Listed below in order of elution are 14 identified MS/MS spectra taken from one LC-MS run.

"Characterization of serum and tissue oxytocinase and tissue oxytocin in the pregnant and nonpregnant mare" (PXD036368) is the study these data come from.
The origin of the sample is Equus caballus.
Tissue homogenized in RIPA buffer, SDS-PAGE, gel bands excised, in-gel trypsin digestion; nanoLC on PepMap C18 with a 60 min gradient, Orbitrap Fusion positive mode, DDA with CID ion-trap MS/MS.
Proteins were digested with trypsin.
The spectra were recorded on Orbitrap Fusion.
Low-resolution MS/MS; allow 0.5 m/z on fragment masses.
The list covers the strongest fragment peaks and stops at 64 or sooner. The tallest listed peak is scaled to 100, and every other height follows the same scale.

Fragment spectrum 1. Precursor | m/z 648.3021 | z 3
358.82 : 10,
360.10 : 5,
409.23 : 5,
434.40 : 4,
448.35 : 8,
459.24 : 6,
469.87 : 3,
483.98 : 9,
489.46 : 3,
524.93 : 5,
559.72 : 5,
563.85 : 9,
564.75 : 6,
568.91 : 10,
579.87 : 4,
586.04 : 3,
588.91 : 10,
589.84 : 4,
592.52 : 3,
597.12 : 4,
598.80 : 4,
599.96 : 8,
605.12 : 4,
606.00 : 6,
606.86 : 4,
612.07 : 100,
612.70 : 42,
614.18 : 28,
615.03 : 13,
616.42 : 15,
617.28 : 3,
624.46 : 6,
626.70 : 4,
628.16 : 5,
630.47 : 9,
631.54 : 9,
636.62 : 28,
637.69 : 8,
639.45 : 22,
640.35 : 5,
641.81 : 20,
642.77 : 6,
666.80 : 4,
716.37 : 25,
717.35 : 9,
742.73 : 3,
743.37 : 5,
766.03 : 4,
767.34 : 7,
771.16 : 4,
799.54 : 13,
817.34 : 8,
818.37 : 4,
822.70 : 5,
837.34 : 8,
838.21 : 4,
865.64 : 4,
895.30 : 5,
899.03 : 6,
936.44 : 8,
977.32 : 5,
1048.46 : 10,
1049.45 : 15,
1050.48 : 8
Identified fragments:
| m/z | ion |
|---|---|
| 358.82 | y7++ |
| 459.24 | y5 |
| 483.98 | b9++ |
| 489.46 | y9++ |
| 524.93 | y10++ |
| 563.85 | b10++ |
| 588.91 | y11++ |
| 614.18 | b11++ |
| 716.37 | y7 |
| 717.35 | y7 iso1 |
| 767.34 | b7 |
| 817.34 | y8 |
| 818.37 | y8 iso1 |
| 895.30 | b8 |
| 899.03 | b17++ |
| 936.44 | y17++ |
| 977.32 | y9 |
| 1048.46 | y10 |
Rank 1: AHQPYGIQAC(cam)TPC(cam)GPGTK (prob. 99%)
Taxon: Equus caballus
Measured neutral mass: 1941.884 Da

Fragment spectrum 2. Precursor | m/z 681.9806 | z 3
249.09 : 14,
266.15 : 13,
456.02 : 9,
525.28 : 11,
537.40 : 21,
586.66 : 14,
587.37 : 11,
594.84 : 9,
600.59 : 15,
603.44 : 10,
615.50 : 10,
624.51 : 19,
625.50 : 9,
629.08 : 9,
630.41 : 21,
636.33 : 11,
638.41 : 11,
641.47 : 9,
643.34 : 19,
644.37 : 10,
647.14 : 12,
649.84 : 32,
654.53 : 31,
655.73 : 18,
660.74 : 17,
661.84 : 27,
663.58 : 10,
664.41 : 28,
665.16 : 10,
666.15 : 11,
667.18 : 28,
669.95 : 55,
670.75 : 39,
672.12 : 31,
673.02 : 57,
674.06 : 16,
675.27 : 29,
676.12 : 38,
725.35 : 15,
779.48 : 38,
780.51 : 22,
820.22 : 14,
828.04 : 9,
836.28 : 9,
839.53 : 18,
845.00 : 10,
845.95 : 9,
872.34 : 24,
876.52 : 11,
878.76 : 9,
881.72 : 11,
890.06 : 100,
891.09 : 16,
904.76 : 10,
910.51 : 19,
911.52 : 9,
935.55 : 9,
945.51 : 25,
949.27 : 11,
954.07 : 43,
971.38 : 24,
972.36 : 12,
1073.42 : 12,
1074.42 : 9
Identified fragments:
| m/z | ion |
|---|---|
| 266.15 | b2 |
| 456.02 | y8++ |
| 525.28 | y4 |
| 537.40 | y9++ |
| 643.34 | b5 |
| 654.53 | y5 |
| 676.12 | precursor-H2O+++ |
| 725.35 | y6 |
| 839.53 | y14++ |
| 872.34 | b7 |
| 878.76 | b15++ |
| 890.06 | y15++ |
| 910.51 | y8 |
| 911.52 | y8 iso1 |
| 935.55 | b16++ |
| 954.07 | y16++ |
| 971.38 | b8 |
| 972.36 | b8 iso1 |
| 1073.42 | y9 |
| 1074.42 | y9 iso1 |
Rank 1: HQTFENDVYGQAEHVNR (prob. 99%)
Taxon: Equus caballus
Measured neutral mass: 2042.920 Da

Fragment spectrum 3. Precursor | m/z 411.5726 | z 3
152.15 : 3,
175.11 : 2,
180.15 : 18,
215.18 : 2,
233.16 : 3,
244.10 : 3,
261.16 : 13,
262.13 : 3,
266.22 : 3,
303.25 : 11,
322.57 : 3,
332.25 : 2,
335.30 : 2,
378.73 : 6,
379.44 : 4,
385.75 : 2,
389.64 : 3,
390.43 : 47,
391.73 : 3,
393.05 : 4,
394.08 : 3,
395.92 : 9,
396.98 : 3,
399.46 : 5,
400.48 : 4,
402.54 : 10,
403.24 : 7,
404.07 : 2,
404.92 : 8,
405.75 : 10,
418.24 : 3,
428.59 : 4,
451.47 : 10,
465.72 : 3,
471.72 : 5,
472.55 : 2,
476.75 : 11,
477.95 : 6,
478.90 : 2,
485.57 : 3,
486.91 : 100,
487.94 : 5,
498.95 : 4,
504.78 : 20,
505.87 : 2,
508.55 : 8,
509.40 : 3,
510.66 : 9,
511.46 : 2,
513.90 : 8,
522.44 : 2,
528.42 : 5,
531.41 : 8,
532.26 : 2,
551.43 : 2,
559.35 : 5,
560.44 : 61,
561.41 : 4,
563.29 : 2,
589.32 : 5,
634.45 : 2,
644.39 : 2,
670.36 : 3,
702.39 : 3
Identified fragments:
| m/z | ion |
|---|---|
| 175.11 | y1 |
| 233.16 | a2 |
| 261.16 | b2 |
| 303.25 | y2 |
| 332.25 | b3 |
| 405.75 | precursor-H2O+++ |
| 418.24 | y3 |
| 451.47 | y8++ |
| 486.91 | y9++ |
| 531.41 | y4 |
| 532.26 | y4 iso1 |
| 560.44 | y10++ |
| 589.32 | b6 |
| 702.39 | b7 |
Rank 1: IM(ox)AGSLLLDKR (prob. 99%)
Taxon: Equus caballus
Measured neutral mass: 1231.696 Da

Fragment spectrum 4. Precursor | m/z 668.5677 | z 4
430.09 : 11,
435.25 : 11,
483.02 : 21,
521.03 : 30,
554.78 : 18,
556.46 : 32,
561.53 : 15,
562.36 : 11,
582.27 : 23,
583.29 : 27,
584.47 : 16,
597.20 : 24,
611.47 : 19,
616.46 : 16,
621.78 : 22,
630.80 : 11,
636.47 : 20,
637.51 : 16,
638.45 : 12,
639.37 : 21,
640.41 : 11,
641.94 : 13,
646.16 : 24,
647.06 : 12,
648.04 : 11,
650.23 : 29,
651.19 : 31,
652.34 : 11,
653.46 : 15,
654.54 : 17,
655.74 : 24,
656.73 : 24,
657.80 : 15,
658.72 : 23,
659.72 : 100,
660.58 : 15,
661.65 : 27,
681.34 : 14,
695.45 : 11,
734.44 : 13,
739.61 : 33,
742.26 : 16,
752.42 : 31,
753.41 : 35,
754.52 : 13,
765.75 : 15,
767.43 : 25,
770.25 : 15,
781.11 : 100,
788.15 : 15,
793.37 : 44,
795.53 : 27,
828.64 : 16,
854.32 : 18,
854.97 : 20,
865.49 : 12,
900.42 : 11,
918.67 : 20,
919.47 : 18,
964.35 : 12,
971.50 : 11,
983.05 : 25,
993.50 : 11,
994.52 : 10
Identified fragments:
| m/z | ion |
|---|---|
| 521.03 | y13+++ |
| 556.46 | b9++ |
| 781.11 | y13++ |
| 854.32 | y14++ |
| 964.35 | b8 |
| 983.05 | y16++ |
Rank 1: HLEQQAQEFPQEFRDSPDVTNR (prob. 85%)
Taxon: Equus caballus
Measured neutral mass: 2670.242 Da

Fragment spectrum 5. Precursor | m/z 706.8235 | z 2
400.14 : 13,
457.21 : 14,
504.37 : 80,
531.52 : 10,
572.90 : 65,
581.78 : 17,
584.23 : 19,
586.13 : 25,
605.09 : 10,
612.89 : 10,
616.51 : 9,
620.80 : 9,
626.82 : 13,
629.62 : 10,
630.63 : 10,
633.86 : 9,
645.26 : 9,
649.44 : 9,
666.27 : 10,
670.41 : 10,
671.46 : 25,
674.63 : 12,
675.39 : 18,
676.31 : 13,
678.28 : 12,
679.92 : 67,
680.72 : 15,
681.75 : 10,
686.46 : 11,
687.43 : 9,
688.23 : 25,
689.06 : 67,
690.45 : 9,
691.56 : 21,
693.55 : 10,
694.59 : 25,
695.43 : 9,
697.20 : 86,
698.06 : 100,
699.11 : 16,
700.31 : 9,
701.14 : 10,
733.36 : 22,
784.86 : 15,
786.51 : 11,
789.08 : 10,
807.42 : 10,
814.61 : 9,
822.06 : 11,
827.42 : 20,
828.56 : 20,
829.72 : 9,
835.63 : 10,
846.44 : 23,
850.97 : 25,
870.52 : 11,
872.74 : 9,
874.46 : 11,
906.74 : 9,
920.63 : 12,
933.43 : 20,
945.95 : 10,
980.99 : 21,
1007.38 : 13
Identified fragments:
| m/z | ion |
|---|---|
| 457.21 | y3 |
| 572.90 | y9-H2O++ |
| 698.06 | precursor-H2O++ |
| 733.36 | y5 |
| 827.42 | b7 |
| 846.44 | y6 |
| 933.43 | y7 |
Rank 1: YSTQSLFEYM(ox)K (prob. 99%)
Taxon: Equus caballus
Measured neutral mass: 1411.632 Da

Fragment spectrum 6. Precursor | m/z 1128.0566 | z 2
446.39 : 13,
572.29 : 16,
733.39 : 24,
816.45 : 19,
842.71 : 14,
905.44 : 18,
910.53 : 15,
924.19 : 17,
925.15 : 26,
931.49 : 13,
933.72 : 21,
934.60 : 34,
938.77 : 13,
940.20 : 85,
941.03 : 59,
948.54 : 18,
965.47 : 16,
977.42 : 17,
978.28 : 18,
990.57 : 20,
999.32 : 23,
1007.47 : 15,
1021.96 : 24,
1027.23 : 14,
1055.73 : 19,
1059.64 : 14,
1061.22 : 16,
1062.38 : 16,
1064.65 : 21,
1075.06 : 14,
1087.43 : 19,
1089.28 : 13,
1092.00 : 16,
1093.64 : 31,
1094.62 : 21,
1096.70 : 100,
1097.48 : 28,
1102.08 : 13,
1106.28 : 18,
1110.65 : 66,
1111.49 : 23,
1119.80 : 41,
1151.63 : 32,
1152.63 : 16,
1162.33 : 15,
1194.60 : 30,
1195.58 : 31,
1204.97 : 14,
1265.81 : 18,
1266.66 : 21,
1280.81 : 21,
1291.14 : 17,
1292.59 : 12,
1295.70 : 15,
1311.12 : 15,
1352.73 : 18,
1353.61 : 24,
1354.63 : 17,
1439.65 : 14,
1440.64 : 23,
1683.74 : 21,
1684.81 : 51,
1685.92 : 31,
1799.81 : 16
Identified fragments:
| m/z | ion |
|---|---|
| 446.39 | y4 |
| 572.29 | b5 |
| 733.39 | y7 |
| 816.45 | b7 |
| 842.71 | y17++ |
| 990.57 | b9 |
| 1061.22 | b10 |
| 1093.64 | y11 |
| 1094.62 | y11 iso1 |
| 1162.33 | b11 |
| 1194.60 | y12 |
| 1265.81 | y13 |
| 1352.73 | y14 |
| 1439.65 | y15 |
| 1683.74 | y17 |
Rank 1: VNNEDPFSSATSSSVSTVVVTK (prob. 90%)
Taxon: Equus caballus
Measured neutral mass: 2254.099 Da

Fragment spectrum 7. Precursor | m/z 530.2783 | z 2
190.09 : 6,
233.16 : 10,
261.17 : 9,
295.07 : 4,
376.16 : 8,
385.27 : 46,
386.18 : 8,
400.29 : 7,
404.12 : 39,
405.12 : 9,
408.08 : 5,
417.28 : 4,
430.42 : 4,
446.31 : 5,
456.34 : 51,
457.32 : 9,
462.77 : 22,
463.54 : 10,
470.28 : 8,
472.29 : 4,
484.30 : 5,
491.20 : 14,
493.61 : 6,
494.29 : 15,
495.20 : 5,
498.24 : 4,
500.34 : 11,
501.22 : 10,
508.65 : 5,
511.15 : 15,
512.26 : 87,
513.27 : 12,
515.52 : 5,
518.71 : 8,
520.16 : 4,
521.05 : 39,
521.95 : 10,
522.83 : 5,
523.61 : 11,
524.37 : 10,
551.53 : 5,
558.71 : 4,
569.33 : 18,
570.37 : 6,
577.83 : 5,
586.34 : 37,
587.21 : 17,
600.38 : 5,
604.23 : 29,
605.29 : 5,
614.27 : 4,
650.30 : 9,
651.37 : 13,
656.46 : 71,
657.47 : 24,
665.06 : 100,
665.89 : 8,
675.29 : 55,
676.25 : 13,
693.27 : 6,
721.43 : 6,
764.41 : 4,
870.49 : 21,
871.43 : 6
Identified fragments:
| m/z | ion |
|---|---|
| 190.09 | b1 |
| 376.16 | a3 |
| 385.27 | y3 |
| 404.12 | b3 |
| 405.12 | b3 iso1 |
| 456.34 | y4 |
| 457.32 | y4 iso1 |
| 491.20 | b4 |
| 521.05 | precursor-H2O++ |
| 569.33 | y5 |
| 570.37 | y5 iso1 |
| 586.34 | b5-H2O |
| 587.21 | b5-H2O iso1 |
| 604.23 | b5 |
| 605.29 | b5 iso1 |
| 656.46 | y6 |
| 657.47 | y6 iso1 |
| 675.29 | b6 |
| 676.25 | b6 iso1 |
| 870.49 | y8 |
| 871.43 | y8 iso1 |
Rank 1: (ac)-M(ox)DVSIAPLR (prob. 99%)
Taxon: Equus caballus
Measured neutral mass: 1058.542 Da

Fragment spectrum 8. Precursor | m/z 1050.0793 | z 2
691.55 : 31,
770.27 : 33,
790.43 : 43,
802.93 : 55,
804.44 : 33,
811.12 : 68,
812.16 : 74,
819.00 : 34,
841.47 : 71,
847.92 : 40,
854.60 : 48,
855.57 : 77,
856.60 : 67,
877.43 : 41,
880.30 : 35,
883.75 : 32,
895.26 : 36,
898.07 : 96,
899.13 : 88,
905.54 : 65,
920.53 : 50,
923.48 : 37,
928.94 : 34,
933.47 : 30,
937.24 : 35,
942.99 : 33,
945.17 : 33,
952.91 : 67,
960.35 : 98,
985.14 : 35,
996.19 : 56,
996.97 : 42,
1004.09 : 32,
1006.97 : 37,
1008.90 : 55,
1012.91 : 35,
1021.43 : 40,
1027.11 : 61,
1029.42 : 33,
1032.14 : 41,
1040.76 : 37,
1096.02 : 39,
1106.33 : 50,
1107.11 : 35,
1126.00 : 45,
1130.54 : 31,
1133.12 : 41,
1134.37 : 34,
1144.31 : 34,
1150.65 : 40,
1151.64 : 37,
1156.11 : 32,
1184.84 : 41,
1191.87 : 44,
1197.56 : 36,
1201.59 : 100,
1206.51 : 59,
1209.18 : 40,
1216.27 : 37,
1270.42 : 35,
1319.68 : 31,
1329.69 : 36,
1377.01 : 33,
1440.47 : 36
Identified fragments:
| m/z | ion |
|---|---|
| 1029.42 | y9 |
| 1201.59 | y11 |
| 1329.69 | y12 |
Rank 1: LIQAC(cam)ALKGDLESIQAIQK (prob. 90%)
Taxon: Equus caballus
Measured neutral mass: 2098.144 Da

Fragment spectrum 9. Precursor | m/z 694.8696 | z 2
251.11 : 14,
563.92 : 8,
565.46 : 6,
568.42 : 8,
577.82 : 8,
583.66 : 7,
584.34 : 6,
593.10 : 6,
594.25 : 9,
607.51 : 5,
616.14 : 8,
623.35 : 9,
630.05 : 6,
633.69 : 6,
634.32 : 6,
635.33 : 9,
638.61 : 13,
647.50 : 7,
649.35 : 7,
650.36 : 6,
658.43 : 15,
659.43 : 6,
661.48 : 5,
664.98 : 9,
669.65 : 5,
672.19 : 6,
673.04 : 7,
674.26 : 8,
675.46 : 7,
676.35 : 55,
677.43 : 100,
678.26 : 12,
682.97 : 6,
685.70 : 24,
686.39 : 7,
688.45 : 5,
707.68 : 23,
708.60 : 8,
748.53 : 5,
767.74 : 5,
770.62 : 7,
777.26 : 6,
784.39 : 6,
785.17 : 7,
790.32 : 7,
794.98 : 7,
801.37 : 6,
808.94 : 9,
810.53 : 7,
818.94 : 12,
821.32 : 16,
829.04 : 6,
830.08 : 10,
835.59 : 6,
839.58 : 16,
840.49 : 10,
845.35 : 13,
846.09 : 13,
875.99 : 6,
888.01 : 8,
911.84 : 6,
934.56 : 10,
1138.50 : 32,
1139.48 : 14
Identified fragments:
| m/z | ion |
|---|---|
| 251.11 | b2 |
| 568.42 | b5 |
| 638.61 | y11++ |
| 649.35 | y5 |
| 685.70 | precursor-H2O++ |
| 821.32 | y7 |
| 934.56 | y8 |
| 1138.50 | y10 |
| 1139.48 | y10 iso1 |
Rank 1: LHGFLGDDVFLR (prob. 99%)
Taxon: Equus caballus
Measured neutral mass: 1387.725 Da

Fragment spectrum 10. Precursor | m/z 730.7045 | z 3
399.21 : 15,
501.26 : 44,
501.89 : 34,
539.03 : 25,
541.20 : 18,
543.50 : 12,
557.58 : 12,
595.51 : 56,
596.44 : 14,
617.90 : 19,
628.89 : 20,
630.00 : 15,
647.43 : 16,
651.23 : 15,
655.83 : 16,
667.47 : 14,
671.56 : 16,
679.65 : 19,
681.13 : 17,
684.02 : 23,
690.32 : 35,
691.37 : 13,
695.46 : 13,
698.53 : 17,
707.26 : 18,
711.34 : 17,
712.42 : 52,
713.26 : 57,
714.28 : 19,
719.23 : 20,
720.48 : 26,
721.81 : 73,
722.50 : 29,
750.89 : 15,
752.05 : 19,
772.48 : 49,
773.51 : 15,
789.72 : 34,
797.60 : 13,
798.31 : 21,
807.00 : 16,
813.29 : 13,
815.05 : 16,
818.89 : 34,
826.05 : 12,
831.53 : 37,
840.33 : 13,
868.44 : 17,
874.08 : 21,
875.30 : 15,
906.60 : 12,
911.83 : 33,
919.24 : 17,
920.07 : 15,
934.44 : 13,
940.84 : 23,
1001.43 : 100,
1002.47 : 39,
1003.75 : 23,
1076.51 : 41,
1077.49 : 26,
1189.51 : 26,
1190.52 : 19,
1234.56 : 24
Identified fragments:
| m/z | ion |
|---|---|
| 501.26 | y9++ |
| 539.03 | b10++ |
| 595.51 | b11++ |
| 628.89 | y12++ |
| 690.32 | y6 |
| 691.37 | y6 iso1 |
| 750.89 | b14++ |
| 807.00 | y15++ |
| 826.05 | b16-H2O++ |
| 934.44 | b8 |
| 1001.43 | y9 |
| 1002.47 | y9 iso1 |
| 1003.75 | y18++ |
| 1076.51 | b10 |
| 1077.49 | b10 iso1 |
| 1189.51 | b11 |
| 1190.52 | b11 iso1 |
Rank 1: AIETYQEVAALPDVPADLM(ox)K (prob. 90%)
Taxon: Equus caballus
Measured neutral mass: 2189.092 Da

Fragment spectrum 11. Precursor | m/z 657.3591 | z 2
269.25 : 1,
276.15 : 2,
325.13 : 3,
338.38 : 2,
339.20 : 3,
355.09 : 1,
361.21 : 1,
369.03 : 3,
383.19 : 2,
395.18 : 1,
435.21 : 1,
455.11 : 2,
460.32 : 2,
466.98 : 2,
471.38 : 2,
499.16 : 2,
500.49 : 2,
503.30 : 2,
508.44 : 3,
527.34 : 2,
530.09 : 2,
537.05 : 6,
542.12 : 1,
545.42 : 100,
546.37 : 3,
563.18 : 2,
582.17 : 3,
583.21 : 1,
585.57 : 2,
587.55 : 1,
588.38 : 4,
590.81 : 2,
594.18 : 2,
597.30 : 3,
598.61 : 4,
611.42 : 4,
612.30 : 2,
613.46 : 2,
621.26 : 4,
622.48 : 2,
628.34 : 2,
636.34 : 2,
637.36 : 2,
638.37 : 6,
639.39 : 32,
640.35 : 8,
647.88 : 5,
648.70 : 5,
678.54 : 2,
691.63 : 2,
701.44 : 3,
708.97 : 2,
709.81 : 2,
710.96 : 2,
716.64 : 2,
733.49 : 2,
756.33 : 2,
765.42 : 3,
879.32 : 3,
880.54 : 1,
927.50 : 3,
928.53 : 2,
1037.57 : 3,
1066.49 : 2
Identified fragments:
| m/z | ion |
|---|---|
| 508.44 | y4 |
| 545.42 | y9++ |
| 636.34 | y5 |
| 765.42 | y6 |
| 879.32 | y7 |
Rank 1: (pyro)-QIPLNEQFLTK (prob. 99%)
Measured neutral mass: 1312.704 Da

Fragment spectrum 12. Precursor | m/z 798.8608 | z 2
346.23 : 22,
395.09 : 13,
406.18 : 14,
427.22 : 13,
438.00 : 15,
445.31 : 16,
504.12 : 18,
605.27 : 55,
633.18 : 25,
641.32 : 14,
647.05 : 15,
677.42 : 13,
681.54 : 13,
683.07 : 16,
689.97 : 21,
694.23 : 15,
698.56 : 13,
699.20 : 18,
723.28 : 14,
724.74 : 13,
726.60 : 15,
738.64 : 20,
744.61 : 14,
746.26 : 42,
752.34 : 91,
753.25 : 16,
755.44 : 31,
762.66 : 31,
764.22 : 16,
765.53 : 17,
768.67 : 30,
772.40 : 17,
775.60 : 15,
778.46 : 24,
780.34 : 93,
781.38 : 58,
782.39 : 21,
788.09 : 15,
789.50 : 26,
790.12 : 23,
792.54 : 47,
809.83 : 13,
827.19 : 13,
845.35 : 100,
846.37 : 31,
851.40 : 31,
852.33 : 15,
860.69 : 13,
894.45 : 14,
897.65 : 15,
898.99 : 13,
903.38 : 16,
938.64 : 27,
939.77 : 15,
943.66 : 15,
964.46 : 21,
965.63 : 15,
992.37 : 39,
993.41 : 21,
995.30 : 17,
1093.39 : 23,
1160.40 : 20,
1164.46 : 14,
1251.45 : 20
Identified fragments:
| m/z | ion |
|---|---|
| 346.23 | y3 |
| 427.22 | y4-H2O |
| 445.31 | y4 |
| 504.12 | b5 |
| 605.27 | y5 |
| 633.18 | b6 |
| 746.26 | b7 |
| 752.34 | y6 |
| 753.25 | y6 iso1 |
| 790.12 | precursor-H2O++ |
| 845.35 | b8 |
| 846.37 | b8 iso1 |
| 851.40 | y7 |
| 852.33 | y7 iso1 |
| 964.46 | y8 |
| 965.63 | y8 iso1 |
| 992.37 | b9 |
| 993.41 | b9 iso1 |
| 1093.39 | y9 |
| 1164.46 | y10 |
| 1251.45 | b11 |
Rank 1: (ac)-M(ox)DGAAELVFC(cam)VNGR (prob. 99%)
Measured neutral mass: 1595.707 Da

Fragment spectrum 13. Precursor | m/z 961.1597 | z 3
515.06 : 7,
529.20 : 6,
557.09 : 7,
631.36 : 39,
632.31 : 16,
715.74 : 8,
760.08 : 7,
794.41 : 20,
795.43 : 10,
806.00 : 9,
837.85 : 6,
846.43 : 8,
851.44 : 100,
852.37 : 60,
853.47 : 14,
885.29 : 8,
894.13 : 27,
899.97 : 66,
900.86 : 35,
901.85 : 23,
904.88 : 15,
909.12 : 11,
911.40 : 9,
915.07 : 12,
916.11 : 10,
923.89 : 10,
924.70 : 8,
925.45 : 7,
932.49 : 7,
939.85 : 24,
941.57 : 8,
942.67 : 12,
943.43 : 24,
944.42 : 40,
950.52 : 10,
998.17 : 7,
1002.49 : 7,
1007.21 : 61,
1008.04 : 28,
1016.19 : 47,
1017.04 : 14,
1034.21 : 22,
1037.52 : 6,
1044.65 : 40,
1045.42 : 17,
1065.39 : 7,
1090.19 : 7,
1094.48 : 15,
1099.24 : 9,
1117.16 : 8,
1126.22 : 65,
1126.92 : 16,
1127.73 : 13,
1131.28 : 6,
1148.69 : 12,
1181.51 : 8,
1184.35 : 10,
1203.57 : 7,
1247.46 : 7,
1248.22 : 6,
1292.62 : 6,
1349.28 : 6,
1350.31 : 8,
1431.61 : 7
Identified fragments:
| m/z | ion |
|---|---|
| 631.36 | y5 |
| 632.31 | y5 iso1 |
| 794.41 | y6 |
| 795.43 | y6 iso1 |
| 851.44 | y7 |
| 852.37 | y7 iso1 |
| 899.97 | y25+++ or b18-H2O++ |
| 909.12 | b18++ |
| 939.85 | y17++ |
| 950.52 | b19-H2O++ |
| 1007.21 | b20-H2O++ |
| 1016.19 | b20++ |
| 1034.21 | y19++ |
| 1044.65 | b21++ |
| 1065.39 | y9 |
| 1117.16 | b22-H2O++ |
| 1126.22 | b22++ |
| 1247.46 | b12 |
| 1349.28 | y25++ |
| 1431.61 | b14 |
Rank 1: IAPSFAVESTEDALKAADTIGYPVM(ox)IR (prob. 90%)
Taxon: Equus caballus
Measured neutral mass: 2880.457 Da

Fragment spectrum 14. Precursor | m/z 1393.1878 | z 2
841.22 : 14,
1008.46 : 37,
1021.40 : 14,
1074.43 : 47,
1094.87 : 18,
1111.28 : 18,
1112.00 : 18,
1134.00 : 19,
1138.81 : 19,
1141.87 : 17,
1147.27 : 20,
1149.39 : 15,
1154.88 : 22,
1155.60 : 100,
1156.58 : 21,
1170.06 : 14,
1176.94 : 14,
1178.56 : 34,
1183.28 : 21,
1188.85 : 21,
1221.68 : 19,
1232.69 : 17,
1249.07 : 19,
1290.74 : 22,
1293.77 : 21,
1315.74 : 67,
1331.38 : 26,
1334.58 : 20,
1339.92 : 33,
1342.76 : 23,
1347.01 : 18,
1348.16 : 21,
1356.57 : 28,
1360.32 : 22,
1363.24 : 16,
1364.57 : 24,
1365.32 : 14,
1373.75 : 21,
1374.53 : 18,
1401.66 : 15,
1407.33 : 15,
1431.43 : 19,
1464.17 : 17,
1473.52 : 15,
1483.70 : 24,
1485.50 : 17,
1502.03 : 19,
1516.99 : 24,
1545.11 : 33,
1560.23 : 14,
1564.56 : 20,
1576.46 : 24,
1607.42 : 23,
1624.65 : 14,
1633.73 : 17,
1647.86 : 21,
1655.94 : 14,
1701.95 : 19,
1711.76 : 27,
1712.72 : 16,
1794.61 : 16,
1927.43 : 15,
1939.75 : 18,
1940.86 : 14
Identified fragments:
| m/z | ion |
|---|---|
| 1008.46 | y8 |
| 1074.43 | b11 |
| 1155.60 | y21++ |
| 1178.56 | y10 |
| 1364.57 | y12 |
| 1711.76 | y15 |
| 1712.72 | y15 iso1 |
Rank 1: APSYGAGELLDFSLADAVNQEFLTTR (prob. 90%)
Taxon: Equus caballus
Measured neutral mass: 2784.361 Da